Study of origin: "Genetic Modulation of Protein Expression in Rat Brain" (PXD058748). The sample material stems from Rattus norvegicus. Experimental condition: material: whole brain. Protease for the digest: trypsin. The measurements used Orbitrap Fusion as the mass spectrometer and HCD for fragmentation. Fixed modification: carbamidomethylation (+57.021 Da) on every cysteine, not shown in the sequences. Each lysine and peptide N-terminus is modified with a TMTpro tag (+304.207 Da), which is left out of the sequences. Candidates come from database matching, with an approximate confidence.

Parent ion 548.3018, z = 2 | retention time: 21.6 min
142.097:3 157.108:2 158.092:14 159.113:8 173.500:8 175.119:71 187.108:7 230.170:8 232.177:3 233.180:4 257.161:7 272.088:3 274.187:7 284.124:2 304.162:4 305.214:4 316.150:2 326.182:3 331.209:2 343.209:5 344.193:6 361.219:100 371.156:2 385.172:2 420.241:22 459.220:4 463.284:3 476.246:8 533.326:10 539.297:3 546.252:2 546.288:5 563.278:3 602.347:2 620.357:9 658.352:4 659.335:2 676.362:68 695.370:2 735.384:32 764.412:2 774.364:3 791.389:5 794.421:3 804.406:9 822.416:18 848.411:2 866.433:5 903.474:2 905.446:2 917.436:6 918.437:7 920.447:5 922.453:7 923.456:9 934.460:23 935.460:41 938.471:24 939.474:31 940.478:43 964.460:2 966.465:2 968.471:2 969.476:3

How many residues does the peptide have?
7 residues in total.

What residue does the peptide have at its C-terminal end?
Residue: arginine (R).

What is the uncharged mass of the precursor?
That works out to 1094.589 Da: (m/z − 1.00728) × 2.

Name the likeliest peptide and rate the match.
DLSDSVR
Certainty: 99%

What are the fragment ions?
y1 175.119, y2 274.187, y3 361.219, y4 476.246, y5 563.278, y6 676.362, b1 420.241, b2 533.326, b3 620.357, b4 735.384, b5 822.416, y1-H2O 157.108, y1-NH3 158.092, y2-NH3 257.161, y3-H2O 343.209, y3-NH3 344.193, y4-NH3 459.220, y5-NH3 546.252, y6-H2O 658.352, y6-NH3 659.335, b3-H2O 602.347, b5-H2O 804.406, b6-H2O 903.474, a5 794.421, precursor-H2O++ 539.297, int. SV-CO 159.113, int. SV 187.108, int. LSD 316.150, cleaved tag 305.214

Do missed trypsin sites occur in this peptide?
The peptide contains none.

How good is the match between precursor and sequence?
-0.2 ppm, based on a calculated m/z of 548.3019.

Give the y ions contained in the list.
y1, y2, y3, y4, y5 and y6.